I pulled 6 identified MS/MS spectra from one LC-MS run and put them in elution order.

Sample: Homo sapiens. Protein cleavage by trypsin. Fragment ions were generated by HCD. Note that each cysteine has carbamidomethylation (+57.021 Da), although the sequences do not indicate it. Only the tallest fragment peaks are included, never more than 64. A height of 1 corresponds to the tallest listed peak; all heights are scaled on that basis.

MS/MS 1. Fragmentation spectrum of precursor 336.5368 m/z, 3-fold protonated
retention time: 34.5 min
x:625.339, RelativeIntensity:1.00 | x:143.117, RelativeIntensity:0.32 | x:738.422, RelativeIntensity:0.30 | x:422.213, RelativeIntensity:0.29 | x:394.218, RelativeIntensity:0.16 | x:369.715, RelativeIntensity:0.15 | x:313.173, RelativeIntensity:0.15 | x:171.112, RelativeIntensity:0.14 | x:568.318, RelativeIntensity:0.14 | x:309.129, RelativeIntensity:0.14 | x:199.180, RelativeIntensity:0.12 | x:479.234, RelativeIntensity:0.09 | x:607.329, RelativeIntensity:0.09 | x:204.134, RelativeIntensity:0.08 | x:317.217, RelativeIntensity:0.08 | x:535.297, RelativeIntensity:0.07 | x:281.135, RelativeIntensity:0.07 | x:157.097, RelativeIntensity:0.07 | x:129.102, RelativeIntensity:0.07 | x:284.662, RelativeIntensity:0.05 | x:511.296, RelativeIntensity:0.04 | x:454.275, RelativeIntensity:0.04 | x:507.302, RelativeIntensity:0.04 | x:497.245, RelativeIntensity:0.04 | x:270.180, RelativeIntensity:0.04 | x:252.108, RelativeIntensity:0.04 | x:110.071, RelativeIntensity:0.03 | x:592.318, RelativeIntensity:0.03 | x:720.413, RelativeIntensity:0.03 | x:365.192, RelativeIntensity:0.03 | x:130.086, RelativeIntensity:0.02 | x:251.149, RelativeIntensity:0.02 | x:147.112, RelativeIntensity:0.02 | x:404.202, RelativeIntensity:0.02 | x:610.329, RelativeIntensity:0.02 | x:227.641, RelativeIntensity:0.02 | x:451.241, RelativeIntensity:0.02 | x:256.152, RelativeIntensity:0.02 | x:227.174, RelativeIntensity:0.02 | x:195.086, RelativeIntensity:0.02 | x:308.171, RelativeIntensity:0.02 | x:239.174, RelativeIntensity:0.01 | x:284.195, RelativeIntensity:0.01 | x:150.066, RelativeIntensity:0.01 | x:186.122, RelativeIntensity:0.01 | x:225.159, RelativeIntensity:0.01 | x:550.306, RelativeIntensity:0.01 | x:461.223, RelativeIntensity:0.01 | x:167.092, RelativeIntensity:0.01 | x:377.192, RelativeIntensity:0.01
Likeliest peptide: VGIIGGGHLGK [near certain]
Elemental formula: C45H78N14O12 | Calculated monoisotopic mass: 1006.5924 Da | Precursor mass error: -3.8 ppm | Backbone bonds with an ion: 9 of 10 | From protein: NADP-dependent oxidoreductase domain-containing protein 1 (NOXRED1, Q6NXP6) | Location: 79-89 | Taxon: Homo sapiens
Annotation: 110.071 = imm H, 129.102 = a2, 130.086 = y1-NH3, 143.117 = GI-CO internal, 147.112 = y1, 157.097 = b2, 167.092 = GH-CO internal, 171.112 = GI internal, 186.122 = y2-H2O, 195.086 = GH internal, 199.180 = II-CO internal, 204.134 = y2, 227.174 = II internal, 227.641 = y4++, 251.149 = HL internal, 252.108 = GGH internal, 256.152 = y5++, 270.180 = b3, 284.195 = GII internal, 284.662 = y6++, 308.171 = GHL internal, 309.129 = GGGH internal, 313.173 = y7++, 317.217 = y3, 365.192 = GGHL internal, 369.715 = y8++, 454.275 = y4, 511.296 = y5, 568.318 = y6, 625.339 = y7, 738.422 = y8

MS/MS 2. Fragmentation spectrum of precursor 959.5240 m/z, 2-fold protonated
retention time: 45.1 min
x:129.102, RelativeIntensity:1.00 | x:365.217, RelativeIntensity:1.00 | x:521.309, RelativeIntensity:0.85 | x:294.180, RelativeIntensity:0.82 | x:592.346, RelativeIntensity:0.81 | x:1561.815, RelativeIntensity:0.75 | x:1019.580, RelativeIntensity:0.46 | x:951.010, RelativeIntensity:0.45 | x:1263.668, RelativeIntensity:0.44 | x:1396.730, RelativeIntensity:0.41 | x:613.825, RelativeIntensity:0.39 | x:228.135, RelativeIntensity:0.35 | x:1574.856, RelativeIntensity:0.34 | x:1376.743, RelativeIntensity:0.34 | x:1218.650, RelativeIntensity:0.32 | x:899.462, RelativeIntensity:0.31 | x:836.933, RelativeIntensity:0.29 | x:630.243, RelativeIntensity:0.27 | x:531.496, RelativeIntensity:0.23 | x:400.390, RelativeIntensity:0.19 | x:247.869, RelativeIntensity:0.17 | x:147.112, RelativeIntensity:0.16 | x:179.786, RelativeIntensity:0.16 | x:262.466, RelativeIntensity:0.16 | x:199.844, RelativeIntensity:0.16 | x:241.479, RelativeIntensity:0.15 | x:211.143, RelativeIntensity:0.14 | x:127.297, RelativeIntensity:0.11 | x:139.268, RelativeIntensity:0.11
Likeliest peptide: KVQGGALEDSQLVAGVAFK as its M+1 isotope [very likely]
Elemental formula: C85H141N23O27 | Calculated monoisotopic mass: 1916.0367 Da | Backbone bonds with an ion: 10 of 18 | From protein: T-complex protein 1 subunit eta (CCT7, Q99832) | Location: 199-217 | Taxon: Homo sapiens
Annotation: 129.102 = y1-H2O, 147.112 = y1, 211.143 = b2-NH3, 228.135 = VQ internal, 294.180 = y2, 365.217 = y3, 521.309 = y5, 592.346 = y6, 613.825 = b12++, 836.933 = y17-NH3++, 1019.580 = y10, 1263.668 = y12, 1376.743 = y13, 1396.730 = b14, 1561.815 = y16

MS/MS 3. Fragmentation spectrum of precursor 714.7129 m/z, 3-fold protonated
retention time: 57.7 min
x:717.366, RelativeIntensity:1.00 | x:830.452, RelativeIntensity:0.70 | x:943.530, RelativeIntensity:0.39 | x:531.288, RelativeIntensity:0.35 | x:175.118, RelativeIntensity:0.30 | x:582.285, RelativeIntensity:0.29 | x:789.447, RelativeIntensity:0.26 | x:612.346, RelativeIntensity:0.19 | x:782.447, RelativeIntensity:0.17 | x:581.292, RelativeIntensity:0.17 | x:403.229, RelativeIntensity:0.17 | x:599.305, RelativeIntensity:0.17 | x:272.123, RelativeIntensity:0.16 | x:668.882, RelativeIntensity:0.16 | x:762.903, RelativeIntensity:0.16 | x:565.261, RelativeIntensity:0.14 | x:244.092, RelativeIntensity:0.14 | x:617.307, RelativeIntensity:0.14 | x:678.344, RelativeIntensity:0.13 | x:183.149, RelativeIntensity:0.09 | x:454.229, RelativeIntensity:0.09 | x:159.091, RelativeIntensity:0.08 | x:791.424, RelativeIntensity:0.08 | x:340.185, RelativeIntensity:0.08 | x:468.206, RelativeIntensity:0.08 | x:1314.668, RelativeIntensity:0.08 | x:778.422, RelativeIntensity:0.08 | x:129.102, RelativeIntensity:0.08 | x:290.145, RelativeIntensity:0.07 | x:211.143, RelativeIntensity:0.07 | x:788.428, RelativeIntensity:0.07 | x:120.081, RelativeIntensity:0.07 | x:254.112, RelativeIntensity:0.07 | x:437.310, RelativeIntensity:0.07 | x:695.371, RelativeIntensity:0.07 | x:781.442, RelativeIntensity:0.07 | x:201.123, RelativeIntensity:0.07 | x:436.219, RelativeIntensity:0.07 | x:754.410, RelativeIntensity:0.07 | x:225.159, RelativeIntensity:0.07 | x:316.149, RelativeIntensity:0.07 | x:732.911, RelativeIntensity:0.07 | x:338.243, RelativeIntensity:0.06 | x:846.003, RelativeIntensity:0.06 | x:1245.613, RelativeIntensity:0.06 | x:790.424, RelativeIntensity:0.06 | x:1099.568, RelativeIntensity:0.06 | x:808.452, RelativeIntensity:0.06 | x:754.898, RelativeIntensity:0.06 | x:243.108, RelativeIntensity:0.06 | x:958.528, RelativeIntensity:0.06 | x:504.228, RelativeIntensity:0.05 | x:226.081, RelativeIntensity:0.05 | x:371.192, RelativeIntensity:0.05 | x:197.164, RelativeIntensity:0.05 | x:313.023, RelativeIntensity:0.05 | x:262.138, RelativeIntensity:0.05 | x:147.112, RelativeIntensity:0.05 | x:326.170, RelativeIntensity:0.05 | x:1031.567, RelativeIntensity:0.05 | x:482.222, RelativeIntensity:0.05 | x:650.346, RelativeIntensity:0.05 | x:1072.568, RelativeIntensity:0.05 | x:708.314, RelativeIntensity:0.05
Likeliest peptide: TSTVDLPIENQLLWQIDR as its M+1 isotope [very likely]
Elemental formula: C95H153N25O31 | Calculated monoisotopic mass: 2140.1164 Da | Backbone bonds with an ion: 10 of 17 | From protein: Heat shock 70 kDa protein 4 (HSPA4, P34932) | Location: 574-591 | Taxon: Homo sapiens
Annotation: 159.091 = imm W, 175.118 = y1, 183.149 = LP-CO internal, 201.123 = TV internal, 211.143 = LP internal, 226.081 = EN-H2O internal, 243.108 = NQ internal, 244.092 = EN internal, 262.138 = a3, 272.123 = b3-H2O, 290.145 = y2, 316.149 = TVD internal, 326.170 = DLP internal, 340.185 = PIE internal, 371.192 = b4-H2O, 403.229 = y3, 454.229 = PIEN internal, 504.228 = b5, 531.288 = y4, 582.285 = PIENQ internal, 599.305 = b6-H2O, 617.307 = b6, 695.371 = PIENQL internal, 717.366 = y5, 754.410 = y12-NH3++, 762.903 = y12++, 830.452 = y6, 943.530 = y7, 1314.668 = y10

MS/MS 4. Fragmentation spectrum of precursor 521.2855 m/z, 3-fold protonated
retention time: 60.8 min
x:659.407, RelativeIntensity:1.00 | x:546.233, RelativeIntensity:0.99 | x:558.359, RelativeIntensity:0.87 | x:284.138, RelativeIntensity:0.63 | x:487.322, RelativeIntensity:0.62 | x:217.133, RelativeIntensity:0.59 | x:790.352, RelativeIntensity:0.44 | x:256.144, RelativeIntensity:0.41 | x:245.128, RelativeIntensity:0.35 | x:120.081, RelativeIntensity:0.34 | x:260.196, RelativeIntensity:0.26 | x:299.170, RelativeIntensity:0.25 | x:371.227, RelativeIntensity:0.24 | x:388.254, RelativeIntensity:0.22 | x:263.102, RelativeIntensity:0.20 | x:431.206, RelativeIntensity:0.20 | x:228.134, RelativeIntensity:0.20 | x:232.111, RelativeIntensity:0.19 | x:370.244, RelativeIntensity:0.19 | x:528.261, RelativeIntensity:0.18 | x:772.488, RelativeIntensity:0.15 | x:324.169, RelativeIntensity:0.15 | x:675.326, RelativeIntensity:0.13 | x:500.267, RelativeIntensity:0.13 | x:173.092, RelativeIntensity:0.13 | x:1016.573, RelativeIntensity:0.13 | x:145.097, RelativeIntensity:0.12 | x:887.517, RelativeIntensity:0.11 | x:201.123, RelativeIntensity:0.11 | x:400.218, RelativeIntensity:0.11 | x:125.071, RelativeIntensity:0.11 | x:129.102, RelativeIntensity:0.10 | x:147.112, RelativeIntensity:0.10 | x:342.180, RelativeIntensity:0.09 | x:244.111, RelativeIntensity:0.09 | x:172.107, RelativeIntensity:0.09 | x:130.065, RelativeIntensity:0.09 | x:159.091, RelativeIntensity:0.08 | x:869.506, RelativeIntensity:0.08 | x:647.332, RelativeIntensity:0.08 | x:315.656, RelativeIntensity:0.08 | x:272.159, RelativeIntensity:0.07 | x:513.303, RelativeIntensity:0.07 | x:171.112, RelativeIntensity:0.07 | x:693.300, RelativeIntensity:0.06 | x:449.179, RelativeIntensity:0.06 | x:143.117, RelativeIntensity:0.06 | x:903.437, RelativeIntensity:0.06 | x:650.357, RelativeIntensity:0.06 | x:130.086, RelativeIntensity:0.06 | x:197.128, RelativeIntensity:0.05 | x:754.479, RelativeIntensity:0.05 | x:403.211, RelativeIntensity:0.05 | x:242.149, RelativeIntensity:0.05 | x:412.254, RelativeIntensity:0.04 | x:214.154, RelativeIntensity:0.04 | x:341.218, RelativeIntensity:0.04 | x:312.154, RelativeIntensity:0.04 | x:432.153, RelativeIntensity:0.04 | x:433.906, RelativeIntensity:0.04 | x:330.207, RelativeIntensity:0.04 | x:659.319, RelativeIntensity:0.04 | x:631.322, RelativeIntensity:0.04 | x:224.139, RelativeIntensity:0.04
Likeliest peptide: PFPWFDLTAVQLK [near certain]
Elemental formula: C78H112N16O18 | Calculated monoisotopic mass: 1560.8341 Da | Precursor mass error: +0.4 ppm | Backbone bonds with an ion: 11 of 12 | From protein: NADP-dependent oxidoreductase domain-containing protein 1 (NOXRED1, Q6NXP6) | Location: 303-315 | Taxon: Homo sapiens
Annotation: 120.081 = imm F, 129.102 = y1-H2O, 130.086 = y1-NH3, 143.117 = AV-CO internal, 145.097 = TA-CO internal, 147.112 = y1, 159.091 = imm W, 171.112 = AV internal, 173.092 = TA internal, 214.154 = QL-CO internal, 217.133 = a2, 228.134 = VQ internal, 242.149 = QL internal, 245.128 = b2, 256.144 = PW-CO internal, 260.196 = y2, 263.102 = FD internal, 272.159 = TAV internal, 284.138 = PW internal, 299.170 = AVQ internal, 324.169 = b3-H2O, 330.207 = y6++, 341.218 = VQL internal, 342.180 = b3, 370.244 = y3-H2O, 371.227 = y3-NH3, 388.254 = y3, 400.218 = TAVQ internal, 412.254 = AVQL internal, 431.206 = FPW internal, 449.179 = WFD internal, 487.322 = y4, 500.267 = a4, 528.261 = b4, 546.233 = PWFD internal, 558.359 = y5, 647.332 = a5, 650.357 = y11-H2O++, 659.319 = PWFDL internal, 659.407 = y6, 675.326 = b5, 754.479 = y7-H2O, 772.488 = y7, 790.352 = b6, 869.506 = y8-H2O, 887.517 = y8, 903.437 = b7, 1016.573 = y9-H2O

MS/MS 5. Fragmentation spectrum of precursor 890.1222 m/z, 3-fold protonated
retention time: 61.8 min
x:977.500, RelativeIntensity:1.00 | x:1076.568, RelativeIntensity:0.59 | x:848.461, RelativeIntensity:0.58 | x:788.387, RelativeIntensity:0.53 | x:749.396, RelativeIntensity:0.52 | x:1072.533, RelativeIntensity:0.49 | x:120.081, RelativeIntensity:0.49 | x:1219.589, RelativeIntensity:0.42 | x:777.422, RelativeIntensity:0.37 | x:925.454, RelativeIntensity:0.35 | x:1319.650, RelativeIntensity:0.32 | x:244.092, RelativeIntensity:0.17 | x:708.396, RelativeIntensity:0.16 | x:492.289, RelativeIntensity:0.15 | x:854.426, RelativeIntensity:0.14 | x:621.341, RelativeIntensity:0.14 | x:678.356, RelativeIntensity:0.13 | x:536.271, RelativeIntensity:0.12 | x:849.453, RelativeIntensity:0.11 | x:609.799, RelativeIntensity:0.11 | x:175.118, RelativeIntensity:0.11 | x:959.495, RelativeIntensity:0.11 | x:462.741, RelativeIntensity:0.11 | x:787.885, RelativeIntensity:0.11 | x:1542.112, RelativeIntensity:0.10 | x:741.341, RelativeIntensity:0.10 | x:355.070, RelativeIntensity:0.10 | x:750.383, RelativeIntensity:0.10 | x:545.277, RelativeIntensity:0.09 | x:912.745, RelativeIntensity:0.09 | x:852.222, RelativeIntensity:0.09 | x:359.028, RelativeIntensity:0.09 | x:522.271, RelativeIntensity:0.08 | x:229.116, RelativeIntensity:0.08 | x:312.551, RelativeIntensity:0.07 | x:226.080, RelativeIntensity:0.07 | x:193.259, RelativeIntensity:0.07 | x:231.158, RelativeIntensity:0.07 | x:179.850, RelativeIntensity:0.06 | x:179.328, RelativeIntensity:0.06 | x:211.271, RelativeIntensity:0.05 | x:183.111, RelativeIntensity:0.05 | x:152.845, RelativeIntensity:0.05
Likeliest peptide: QPFTHFLAFFLNEVEVQEGFLR [very likely]
Elemental formula: C128H182N30O33 | Calculated monoisotopic mass: 2667.3486 Da | Precursor mass error: -1.4 ppm | Backbone bonds with an ion: 8 of 21 | From protein: Activating signal cointegrator 1 complex subunit 1 (ASCC1, Q8N9N2) | Location: 159-180 | Taxon: Homo sapiens
Annotation: 120.081 = imm F, 175.118 = y1, 226.080 = NE-H2O internal, 229.116 = EV internal, 244.092 = NE internal, 462.741 = b8-H2O++, 492.289 = y4, 522.271 = FFLN internal, 536.271 = b9-H2O++, 545.277 = b9++, 609.799 = b10-H2O++, 741.341 = b6-NH3, 749.396 = y6, 787.885 = b13-H2O++, 788.387 = b13-NH3++, 848.461 = y7, 854.426 = b7-NH3, 925.454 = b8-NH3, 959.495 = y8-H2O, 977.500 = y8, 1076.568 = y9, 1219.589 = b10-NH3, 1319.650 = y11

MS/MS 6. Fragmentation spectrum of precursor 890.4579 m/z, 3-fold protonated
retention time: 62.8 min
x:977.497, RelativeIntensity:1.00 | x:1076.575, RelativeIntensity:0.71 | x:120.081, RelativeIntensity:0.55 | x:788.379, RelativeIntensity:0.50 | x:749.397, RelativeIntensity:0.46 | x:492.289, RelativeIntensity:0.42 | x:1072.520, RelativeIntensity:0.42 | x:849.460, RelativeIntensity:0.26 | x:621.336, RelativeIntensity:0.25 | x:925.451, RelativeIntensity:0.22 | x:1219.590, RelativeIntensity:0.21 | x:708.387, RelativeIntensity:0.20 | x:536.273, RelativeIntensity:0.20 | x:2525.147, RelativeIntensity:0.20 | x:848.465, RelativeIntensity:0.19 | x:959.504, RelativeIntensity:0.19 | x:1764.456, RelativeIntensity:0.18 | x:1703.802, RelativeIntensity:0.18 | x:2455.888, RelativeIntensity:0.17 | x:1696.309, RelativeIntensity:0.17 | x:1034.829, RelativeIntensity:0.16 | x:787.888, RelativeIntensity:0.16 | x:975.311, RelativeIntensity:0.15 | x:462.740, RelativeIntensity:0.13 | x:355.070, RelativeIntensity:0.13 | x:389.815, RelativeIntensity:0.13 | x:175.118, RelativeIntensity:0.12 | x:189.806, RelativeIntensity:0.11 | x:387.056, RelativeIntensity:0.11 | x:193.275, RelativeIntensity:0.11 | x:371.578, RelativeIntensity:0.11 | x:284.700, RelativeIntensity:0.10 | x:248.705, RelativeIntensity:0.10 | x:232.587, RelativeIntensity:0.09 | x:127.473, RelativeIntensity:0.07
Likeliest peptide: QPFTHFLAFFLNEVEVQEGFLR as its M+1 isotope [very likely]
Elemental formula: C128H182N30O33 | Calculated monoisotopic mass: 2667.3486 Da | Backbone bonds with an ion: 7 of 21 | From protein: Activating signal cointegrator 1 complex subunit 1 (ASCC1, Q8N9N2) | Location: 159-180 | Taxon: Homo sapiens
Annotation: 120.081 = imm F, 175.118 = y1, 462.740 = b8-H2O++, 492.289 = y4, 536.273 = b9-H2O++, 621.336 = y5, 749.397 = y6, 787.888 = b13-H2O++, 788.379 = b13-NH3++, 848.465 = y7, 925.451 = b8-NH3, 959.504 = y8-H2O, 977.497 = y8, 1072.520 = b9-NH3, 1076.575 = y9, 1219.590 = b10-NH3